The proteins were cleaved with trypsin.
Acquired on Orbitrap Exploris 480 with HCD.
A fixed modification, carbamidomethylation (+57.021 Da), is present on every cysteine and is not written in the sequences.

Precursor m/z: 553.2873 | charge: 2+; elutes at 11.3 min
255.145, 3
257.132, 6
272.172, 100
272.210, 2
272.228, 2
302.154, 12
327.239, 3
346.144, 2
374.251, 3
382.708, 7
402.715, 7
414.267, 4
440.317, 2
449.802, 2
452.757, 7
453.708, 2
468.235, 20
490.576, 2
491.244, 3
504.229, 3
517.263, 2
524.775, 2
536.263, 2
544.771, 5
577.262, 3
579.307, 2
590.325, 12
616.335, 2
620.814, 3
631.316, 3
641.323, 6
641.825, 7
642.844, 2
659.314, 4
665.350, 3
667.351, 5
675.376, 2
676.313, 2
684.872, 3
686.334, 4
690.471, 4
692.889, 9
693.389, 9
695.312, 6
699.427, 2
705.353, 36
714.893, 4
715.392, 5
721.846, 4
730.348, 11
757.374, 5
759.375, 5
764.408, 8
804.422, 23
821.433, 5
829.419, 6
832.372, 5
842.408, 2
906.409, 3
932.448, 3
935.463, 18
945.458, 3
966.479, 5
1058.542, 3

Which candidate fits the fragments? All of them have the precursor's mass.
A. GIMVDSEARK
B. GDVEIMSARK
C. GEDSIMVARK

Candidate A: GIMVDSEARK.

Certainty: 99%
Peak identities: y6+ at 705.353; y7+ at 804.422; y8++ at 468.235; y8+ at 935.463; b3+ at 302.154; y5+ at 590.325; y7++ at 402.715; precursor-NH3++ at 544.771; y3+ at 374.251; y9++ at 524.775; MVD internal at 346.144
Looks chimeric with: KVVLLHHVAGSQDPR (3+), giving y2+ at 272.172; b3+ at 327.239; y6+ at 659.314; b6+ at 690.471; y7+ at 730.348; y8+ at 829.419; y9+ at 966.479